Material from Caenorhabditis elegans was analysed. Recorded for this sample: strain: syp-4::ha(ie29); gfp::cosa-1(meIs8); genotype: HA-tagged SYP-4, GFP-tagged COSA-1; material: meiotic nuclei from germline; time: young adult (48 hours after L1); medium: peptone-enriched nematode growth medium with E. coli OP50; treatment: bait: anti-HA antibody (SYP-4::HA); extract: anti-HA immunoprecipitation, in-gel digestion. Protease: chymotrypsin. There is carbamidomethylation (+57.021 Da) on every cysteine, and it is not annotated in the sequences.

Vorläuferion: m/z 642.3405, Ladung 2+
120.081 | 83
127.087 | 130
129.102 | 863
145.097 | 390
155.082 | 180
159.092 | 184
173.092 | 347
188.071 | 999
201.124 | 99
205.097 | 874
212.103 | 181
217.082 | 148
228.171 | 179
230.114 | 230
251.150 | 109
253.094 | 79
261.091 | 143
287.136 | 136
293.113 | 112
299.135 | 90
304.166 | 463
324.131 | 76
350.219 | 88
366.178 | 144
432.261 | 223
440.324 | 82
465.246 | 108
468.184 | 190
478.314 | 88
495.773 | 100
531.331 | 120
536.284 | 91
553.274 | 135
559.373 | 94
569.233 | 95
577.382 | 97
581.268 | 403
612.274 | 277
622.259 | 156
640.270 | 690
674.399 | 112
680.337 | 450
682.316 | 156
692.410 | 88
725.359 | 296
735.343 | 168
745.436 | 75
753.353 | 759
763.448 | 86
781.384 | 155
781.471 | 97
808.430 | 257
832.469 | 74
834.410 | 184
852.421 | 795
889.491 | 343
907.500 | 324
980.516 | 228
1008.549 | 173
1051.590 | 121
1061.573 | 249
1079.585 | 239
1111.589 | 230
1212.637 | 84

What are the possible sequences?
ATGSADHIVKVW
Match confidence: 99%

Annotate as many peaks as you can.
y1	205.10
y2	304.17
y3	432.26
y4	531.33
y6	781.47
y10	1111.59
y11	1212.64
b2	173.09
b3	230.11
b7	640.27
b8	753.35
b9	852.42
b10	980.52
b11	1079.59
b2-H2O	155.08
b3-H2O	212.10
b4-H2O	299.14
b7-H2O	622.26
b8-H2O	735.34
b9-H2O	834.41
b11-H2O	1061.57
a2	145.10
a7	612.27
a8	725.36
a11	1051.59
int(VK)	228.17
int(HI)	251.15
int(DH)	253.09
int(ADH)	324.13
int(HIV)	350.22
int(DHI)	366.18
int(IVKV)	440.32
int(DHIV)	465.25
int(HIVK)	478.31
imm. W	159.09